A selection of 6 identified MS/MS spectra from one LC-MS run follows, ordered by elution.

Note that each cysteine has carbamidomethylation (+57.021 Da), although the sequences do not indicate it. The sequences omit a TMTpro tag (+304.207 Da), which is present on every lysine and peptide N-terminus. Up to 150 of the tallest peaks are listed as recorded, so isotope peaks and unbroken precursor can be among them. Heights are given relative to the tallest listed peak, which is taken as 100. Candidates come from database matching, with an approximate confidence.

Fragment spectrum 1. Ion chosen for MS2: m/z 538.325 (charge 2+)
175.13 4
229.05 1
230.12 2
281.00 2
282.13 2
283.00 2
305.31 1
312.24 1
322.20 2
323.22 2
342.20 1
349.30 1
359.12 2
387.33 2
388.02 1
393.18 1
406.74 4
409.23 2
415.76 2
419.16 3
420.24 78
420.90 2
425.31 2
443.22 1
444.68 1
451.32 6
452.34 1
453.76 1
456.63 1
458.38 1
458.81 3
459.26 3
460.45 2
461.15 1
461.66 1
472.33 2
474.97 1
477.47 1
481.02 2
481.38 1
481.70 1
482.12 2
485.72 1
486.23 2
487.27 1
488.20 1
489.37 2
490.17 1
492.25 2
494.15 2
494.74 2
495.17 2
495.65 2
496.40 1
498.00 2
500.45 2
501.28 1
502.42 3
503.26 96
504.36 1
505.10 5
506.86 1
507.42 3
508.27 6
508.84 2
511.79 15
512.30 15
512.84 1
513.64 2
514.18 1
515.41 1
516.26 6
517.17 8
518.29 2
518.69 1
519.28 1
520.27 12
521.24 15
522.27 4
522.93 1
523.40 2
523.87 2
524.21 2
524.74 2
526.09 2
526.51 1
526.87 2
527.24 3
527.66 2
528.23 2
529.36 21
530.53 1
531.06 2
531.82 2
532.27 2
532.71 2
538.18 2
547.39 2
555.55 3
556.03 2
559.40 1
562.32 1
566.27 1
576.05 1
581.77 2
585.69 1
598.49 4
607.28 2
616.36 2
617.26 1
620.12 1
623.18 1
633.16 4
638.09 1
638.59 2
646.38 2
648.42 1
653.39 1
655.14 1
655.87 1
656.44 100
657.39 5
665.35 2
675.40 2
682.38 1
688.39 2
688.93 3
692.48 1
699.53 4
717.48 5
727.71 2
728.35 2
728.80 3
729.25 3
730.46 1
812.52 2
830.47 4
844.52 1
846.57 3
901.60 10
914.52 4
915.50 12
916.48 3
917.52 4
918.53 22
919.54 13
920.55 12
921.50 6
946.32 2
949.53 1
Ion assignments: 175.13: y1 +R, 656.44: y6, 420.24: b1 +D, 517.17: b2 +P, 717.48: b4 +VT, 830.47: b5 +L, 901.60: b6 +A, 489.37: a2, 529.36: precursor-H2O++, 518.29: b2 iso1, 657.39: y6 iso1
Possible peptides:
  DPVTLAR, probable, 90%

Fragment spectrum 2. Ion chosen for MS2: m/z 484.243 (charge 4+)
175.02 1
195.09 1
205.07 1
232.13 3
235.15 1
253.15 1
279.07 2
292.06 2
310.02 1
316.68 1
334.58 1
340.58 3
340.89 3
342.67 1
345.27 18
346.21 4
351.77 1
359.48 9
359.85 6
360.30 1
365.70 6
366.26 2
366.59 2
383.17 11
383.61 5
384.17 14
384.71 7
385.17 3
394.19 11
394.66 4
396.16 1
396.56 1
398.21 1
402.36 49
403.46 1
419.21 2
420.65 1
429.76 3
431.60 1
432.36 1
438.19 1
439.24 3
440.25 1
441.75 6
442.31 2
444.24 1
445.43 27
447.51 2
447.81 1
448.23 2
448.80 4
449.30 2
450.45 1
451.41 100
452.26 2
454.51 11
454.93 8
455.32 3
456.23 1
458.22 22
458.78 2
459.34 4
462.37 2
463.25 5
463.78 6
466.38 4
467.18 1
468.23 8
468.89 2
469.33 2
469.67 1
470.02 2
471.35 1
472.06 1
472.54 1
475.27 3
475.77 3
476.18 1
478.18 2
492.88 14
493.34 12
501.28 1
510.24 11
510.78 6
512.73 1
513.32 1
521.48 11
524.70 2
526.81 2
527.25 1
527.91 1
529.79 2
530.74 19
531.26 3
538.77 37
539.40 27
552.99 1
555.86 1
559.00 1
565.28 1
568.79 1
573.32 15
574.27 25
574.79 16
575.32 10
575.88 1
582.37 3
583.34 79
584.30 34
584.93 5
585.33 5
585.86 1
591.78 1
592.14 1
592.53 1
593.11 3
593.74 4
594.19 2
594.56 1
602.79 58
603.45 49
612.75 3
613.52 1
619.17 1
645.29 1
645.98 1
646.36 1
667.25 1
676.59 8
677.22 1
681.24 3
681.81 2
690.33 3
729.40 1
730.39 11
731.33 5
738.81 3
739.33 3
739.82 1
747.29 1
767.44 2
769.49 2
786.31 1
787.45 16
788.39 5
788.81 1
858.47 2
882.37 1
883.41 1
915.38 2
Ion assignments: 232.13: y2 +GR, 345.27: y3 +L, 573.32: y5 +DL, 384.17: y7++ +GH, 441.75: y8++ +D, 510.24: y9++ +H, 538.77: y10++ +G, 574.27: y11++ +A, 383.17: y11+++, 602.79: y12++ +G, 402.36: y12+++, 676.59: y13++ +F, 451.41: y13+++, 468.23: b1 +Y, 583.34: b2 +D, 730.39: b3 +F, 787.45: b4 +G, 394.19: b4++, 526.81: b7++ +AGH, 454.93: b10+++ +DGH, 738.81: b11++ +D, 492.88: b11+++, 458.22: y4 or b6++, 530.74: b12+++ or y10-NH3++, 731.33: b3 iso1, 788.39: b4 iso1
Possible peptides:
  YDFGAGHDGHDLLGR, secure, 99%

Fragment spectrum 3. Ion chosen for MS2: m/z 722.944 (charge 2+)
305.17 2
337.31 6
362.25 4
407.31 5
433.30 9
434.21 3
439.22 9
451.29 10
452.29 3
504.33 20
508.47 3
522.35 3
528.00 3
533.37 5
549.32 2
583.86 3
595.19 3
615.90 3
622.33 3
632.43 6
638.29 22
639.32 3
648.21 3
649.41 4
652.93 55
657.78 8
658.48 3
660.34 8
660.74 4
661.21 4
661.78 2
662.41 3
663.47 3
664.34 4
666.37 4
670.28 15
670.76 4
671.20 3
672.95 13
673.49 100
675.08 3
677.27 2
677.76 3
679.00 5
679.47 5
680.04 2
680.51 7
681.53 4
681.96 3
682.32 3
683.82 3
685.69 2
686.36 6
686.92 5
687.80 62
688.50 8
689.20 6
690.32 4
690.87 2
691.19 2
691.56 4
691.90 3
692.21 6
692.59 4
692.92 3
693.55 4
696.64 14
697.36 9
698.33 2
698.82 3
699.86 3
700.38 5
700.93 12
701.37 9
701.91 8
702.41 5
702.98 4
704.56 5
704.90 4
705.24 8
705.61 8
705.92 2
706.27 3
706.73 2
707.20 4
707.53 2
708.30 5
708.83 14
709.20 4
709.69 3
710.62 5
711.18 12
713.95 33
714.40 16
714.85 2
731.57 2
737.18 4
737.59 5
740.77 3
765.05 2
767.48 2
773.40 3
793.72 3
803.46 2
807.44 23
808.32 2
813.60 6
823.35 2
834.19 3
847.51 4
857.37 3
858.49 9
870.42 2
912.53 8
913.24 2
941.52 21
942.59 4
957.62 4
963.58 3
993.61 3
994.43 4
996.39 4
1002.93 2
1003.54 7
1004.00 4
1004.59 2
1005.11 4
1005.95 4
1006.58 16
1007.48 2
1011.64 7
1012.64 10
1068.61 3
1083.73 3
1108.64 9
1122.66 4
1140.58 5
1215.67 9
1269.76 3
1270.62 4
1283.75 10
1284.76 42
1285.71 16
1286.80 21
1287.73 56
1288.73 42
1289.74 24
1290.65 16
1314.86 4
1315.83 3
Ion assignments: 941.52: y9, 1012.64: y10 +A, 362.25: b1 +G, 433.30: b2 +A, 504.33: b3 +A, 813.60: b6 +PIV, 912.53: b7 +V, 1011.64: b8 +V, 1068.61: b9 +G, 993.61: b8-H2O, 713.95: precursor-H2O++, 942.59: y9 iso1
Possible peptides:
  GAAPIVVVGTTR, probable, 90%

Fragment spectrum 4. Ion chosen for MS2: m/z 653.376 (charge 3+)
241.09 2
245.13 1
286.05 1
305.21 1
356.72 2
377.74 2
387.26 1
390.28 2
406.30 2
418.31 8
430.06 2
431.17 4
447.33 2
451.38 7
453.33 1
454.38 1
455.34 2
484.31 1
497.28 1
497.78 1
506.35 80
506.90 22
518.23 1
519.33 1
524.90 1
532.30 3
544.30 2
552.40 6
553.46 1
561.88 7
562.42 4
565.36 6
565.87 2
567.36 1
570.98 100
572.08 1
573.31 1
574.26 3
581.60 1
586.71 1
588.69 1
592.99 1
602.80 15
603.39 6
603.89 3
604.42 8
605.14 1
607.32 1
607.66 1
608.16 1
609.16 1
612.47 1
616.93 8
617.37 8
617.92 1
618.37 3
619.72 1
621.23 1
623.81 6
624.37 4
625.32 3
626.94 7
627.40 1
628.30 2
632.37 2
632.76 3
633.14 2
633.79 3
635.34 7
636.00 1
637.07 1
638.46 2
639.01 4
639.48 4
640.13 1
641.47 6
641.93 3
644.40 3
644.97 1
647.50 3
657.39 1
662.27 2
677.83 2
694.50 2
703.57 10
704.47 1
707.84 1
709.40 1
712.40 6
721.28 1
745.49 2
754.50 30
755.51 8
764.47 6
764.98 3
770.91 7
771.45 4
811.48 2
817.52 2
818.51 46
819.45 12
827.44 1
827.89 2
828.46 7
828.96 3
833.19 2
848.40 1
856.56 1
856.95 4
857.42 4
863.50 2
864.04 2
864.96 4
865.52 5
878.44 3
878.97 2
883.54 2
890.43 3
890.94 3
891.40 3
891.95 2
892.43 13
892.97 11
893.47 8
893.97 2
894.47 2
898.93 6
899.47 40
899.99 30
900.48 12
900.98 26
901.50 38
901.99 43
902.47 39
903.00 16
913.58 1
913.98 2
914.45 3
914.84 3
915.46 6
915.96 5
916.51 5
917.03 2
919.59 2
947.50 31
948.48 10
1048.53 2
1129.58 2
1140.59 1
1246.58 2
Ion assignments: 544.30: y5, 754.50: y7 +PL, 506.35: y9++ +TR, 570.98: y10++ +E, 770.91: y13++ +WVD, 418.31: b1 +L, 604.42: b2 +W, 703.57: b3 +V, 818.51: b4 +D, 947.50: b5 +E, 1048.53: b6 +T, 602.80: b7++ +R, 764.47: b10++ +PLL, 828.46: b11++ +Q, 892.43: b13++ +GA, 704.47: b3 iso1, 755.51: y7 iso1, 819.45: b4 iso1, 948.48: b5 iso1
Possible peptides:
  LWVDETRPLLQGAR, secure, 98%

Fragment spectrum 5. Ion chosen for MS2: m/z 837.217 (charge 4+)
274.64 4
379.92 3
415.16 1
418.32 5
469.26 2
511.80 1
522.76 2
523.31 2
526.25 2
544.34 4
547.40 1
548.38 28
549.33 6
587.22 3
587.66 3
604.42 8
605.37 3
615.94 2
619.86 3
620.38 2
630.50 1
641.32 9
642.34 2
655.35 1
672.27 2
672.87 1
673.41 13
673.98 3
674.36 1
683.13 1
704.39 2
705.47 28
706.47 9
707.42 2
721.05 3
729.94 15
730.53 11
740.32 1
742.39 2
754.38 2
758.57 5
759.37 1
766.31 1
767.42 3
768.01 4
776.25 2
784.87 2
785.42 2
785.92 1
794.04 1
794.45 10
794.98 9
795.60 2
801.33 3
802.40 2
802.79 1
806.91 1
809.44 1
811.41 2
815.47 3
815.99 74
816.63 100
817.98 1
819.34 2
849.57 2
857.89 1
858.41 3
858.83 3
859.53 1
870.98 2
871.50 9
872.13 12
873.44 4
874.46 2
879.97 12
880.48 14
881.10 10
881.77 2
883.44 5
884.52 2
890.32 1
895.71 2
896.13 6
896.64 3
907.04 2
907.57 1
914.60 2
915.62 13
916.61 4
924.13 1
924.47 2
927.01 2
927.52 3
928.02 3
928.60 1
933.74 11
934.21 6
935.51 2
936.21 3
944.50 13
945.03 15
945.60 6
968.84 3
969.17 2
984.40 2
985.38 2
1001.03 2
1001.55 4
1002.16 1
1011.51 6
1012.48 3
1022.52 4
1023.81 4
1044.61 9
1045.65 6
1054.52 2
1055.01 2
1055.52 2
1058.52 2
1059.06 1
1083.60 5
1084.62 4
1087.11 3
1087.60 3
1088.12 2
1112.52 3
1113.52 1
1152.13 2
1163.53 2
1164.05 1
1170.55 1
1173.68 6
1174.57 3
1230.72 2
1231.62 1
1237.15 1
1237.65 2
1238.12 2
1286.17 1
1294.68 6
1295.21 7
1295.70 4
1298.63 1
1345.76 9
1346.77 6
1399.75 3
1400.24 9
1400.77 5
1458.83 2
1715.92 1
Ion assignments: 548.38: y2 +PK, 758.57: y4 +PL, 379.92: y4++, 619.86: y8++, 815.99: y12++, 880.48: y13++ +Q, 944.50: y14++ +E, 1087.11: y17++ +GDL, 418.32: b1 +L, 604.42: b3 +SV, 705.47: b4 +T, 915.62: b6 +PI, 1044.61: b7 +E, 1173.68: b8 +E, 1345.76: b10 +GD, 673.41: b10++, 729.94: b11++ +L, 794.45: b12++ +E, 1294.68: b21++, 1400.24: b23++ +PL, 1083.60: y7-H2O, 871.50: y13-NH3++ or y13-H2O++, 549.33: y2 iso1, 605.37: b3 iso1, 706.47: b4 iso1, 916.61: b6 iso1, 1174.57: b8 iso1, 1346.77: b10 iso1
Possible peptides:
  LSVTPIEEGDLEQPPVVHLDDPLPK, secure, 99%

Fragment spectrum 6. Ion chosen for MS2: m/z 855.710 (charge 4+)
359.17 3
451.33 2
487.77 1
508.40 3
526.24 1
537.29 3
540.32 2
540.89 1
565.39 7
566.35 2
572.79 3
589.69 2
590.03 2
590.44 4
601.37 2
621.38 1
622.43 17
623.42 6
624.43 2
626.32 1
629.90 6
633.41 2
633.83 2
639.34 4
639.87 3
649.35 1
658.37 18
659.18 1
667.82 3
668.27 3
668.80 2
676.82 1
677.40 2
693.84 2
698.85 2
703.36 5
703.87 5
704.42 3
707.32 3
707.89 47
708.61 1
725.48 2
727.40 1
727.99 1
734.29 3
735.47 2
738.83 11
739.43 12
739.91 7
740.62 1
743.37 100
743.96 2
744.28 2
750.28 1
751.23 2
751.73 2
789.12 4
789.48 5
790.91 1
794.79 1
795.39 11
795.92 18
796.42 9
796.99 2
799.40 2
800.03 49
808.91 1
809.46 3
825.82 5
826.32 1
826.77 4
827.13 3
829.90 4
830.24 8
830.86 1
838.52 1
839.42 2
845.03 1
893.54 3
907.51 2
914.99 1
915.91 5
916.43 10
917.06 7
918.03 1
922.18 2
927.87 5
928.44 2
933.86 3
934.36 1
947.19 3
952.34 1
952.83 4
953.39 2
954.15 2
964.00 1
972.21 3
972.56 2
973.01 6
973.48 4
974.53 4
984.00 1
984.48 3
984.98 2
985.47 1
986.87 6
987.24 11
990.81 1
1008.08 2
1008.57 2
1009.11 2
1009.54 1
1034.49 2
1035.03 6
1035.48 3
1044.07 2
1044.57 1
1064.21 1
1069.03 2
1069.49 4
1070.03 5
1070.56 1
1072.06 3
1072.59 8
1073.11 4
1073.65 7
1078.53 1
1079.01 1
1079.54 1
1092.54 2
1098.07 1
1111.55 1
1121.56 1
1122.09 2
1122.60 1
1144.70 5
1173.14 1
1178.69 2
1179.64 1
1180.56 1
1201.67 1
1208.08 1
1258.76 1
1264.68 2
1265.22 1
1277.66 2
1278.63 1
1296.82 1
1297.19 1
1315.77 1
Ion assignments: 451.33: y1 +K, 508.40: y2 +G, 565.39: y3 +G, 622.43: y4 +G, 916.43: y16++, 1008.08: y18++ +AL, 707.32: b4, 1178.69: b9, 1277.66: b10 +V, 738.83: b13++ +GAA, 795.92: b14++ +L, 566.35: y3 iso1, 623.42: y4 iso1, 1179.64: b9 iso1, 1278.63: b10 iso1
Possible peptides:
  EATTSIDGVVGAALVDYTSGMALGTIGGGK, probable, 90%

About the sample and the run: Sample source (organism): Streptomyces formicae. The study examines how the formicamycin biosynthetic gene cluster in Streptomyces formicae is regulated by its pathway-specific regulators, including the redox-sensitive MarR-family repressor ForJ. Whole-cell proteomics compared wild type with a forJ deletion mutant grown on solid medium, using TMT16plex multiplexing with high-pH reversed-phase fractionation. Sample details: material: whole-cell biomass; medium: SFM agar; time: 5 days growth. The digestion used trypsin. The peptide ions were fragmented by CID; the mass spectrometer was Orbitrap Eclipse. Fragment m/z values are accurate only to about 0.5.